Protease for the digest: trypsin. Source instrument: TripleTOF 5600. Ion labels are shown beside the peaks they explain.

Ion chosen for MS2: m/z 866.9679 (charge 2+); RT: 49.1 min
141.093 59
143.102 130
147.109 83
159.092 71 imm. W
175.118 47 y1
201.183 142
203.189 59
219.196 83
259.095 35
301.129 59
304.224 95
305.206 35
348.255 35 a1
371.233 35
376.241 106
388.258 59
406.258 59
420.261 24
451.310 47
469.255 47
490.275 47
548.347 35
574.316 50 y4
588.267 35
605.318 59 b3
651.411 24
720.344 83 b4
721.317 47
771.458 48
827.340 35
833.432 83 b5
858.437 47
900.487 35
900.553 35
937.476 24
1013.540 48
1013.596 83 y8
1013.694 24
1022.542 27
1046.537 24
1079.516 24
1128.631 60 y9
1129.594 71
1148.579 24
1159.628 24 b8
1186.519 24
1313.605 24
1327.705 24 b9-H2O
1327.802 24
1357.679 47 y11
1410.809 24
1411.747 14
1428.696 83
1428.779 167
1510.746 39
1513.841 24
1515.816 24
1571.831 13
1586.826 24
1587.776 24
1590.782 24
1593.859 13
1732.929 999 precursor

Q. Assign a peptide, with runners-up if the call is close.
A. [+304.2054]-ANDDIIVNWVNR (prob. 99%)

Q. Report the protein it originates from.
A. Plastin-3 (PLS3, P13797), residues 519 to 530.

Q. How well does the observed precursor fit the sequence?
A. Calc. m/z 866.9678, error +0.1 ppm.

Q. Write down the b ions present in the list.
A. b3, b4, b5 and b8.